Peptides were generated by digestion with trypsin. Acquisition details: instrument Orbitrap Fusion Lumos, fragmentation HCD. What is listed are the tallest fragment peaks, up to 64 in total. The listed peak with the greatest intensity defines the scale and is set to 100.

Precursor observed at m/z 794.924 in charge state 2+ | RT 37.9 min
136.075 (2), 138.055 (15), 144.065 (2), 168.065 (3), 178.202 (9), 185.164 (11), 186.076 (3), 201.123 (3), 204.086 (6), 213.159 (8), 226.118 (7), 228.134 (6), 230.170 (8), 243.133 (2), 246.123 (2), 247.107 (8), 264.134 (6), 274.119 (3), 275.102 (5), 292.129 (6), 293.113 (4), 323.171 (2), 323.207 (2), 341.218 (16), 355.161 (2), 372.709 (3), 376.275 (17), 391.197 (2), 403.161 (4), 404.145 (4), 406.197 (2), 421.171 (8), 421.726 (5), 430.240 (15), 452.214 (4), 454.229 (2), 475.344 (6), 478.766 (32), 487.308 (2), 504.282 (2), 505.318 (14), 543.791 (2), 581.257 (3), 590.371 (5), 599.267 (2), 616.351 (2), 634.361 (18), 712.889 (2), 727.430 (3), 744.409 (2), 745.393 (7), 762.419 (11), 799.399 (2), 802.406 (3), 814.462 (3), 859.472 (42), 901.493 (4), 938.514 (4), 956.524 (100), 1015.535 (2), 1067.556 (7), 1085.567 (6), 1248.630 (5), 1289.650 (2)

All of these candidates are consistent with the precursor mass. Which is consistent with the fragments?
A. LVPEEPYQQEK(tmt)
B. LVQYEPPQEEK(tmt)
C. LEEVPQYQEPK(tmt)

Option B: LVQYEPPQEEK(tmt). Matching b and y ions: 3 for A, 13 for B and 2 for C.

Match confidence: 0.99
Fragment assignments:
376.275  y1
505.318  y2
634.361  y3
762.419  y4
859.472  y5
430.240  y5^2+
956.524  y6
478.766  y6^2+
1085.567  y7
1248.630  y8
213.159  b2
341.218  b3
504.282  b4
487.308  y2-H2O
616.351  y3-H2O
744.409  y4-H2O
745.393  y4-NH3
421.726  y5-NH3^2+
938.514  y6-H2O
1067.556  y7-H2O
323.207  b3-H2O
185.164  a2
226.118  internal PQ
228.134  internal VQ
264.134  internal QY-CO
275.102  internal YE-H2O
292.129  internal QY
293.113  internal YE
323.171  internal PPQ
355.161  internal PQE
391.197  internal VQY
403.161  internal QYE-H2O
421.171  internal QYE
452.214  internal EPPQ
581.257  internal PPQEE
136.075  immonium Y
230.170  whole tag